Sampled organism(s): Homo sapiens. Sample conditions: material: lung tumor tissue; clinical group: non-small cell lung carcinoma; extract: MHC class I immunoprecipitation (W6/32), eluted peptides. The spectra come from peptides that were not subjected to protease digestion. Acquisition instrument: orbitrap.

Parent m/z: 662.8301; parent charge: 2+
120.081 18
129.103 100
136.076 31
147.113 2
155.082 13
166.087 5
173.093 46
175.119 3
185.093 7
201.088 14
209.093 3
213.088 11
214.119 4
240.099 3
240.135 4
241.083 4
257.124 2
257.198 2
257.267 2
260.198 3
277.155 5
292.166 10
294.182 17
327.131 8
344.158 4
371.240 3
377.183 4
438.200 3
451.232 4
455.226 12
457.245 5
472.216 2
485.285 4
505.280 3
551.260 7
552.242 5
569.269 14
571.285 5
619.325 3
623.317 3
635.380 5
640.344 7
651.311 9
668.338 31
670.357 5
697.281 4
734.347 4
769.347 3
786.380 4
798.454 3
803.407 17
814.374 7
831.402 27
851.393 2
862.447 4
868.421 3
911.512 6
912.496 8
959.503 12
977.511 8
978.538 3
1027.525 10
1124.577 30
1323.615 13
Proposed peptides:
- AEPDNKNVYKF - confident, 99%
Modified residues: none
Calculated monoisotopic mass: 1323.6459 Da
Precursor mass error: -0.2 ppm
Matched intensity: 45%
Bond coverage: 9 of 10
Protein's organism: Homo sapiens
Order not fixed by the main ion series: A1-E2
Fragment matches: imm. F = 120.081 | imm. Y = 136.076 | y1+ = 166.087 | a2+ = 173.093 | b2+ = 201.088 | y2-NH3+ = 277.155 | y2+ = 294.182 | internal PDN = 327.131 | internal NVY = 377.183 | internal PDNK = 455.226 | y3+ = 457.245 | internal DNKN = 472.216 | internal KNVY = 505.280 | internal PDNKN = 569.269 | b10-H2O++ = 571.285 | internal PDNKNV = 668.338 | y5+ = 670.357 | b7+ = 769.347 | y6+ = 798.454 | b8-NH3+ = 851.393 | b8+ = 868.421 | y7+ = 912.496 | y8+ = 1027.525 | y9+ = 1124.577